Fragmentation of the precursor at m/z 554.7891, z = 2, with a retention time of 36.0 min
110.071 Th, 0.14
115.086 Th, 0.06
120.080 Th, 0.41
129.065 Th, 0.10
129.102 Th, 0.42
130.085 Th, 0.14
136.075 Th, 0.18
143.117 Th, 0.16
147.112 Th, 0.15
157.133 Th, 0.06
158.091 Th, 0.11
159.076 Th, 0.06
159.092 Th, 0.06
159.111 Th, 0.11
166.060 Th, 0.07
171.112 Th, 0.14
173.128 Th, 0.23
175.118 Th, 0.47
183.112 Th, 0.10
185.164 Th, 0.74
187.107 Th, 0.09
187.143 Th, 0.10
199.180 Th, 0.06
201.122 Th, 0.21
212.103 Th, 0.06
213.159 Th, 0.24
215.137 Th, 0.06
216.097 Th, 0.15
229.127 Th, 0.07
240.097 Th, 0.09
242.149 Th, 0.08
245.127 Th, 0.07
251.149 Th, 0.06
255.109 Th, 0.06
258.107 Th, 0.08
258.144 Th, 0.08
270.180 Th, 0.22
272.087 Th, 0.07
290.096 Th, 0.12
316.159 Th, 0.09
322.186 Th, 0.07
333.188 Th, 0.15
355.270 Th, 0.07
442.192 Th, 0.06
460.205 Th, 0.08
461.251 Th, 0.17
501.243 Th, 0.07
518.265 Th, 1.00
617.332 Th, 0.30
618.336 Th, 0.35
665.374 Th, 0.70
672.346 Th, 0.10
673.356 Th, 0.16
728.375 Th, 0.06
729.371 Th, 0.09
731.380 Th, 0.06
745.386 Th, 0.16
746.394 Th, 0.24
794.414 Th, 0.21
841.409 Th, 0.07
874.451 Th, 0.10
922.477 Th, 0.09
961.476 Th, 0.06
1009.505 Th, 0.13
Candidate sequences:
* VSQEPFVFR: 99%
PTMs: none | Molecular formula: C52H77N13O14 | Precursor error: -6.9 ppm
Annotated peaks: imm. F 120.080, y1-NH3 158.091, a2 159.111, y1 175.118, b2 187.107, y2 322.186, y5 2+ 333.188, internal-SQEP 442.192, y5 665.374, y6 794.414, y7 922.477, y8 1009.505

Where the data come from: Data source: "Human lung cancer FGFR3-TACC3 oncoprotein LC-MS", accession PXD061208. Derived from Homo sapiens. Recorded for this sample: strain: A549; material: cell lysate immunoprecipitate; extract: anti-FLAG immunoprecipitation. Digestion protease: trypsin. Instrument used: Orbitrap Exploris 480. Fragmentation used: HCD.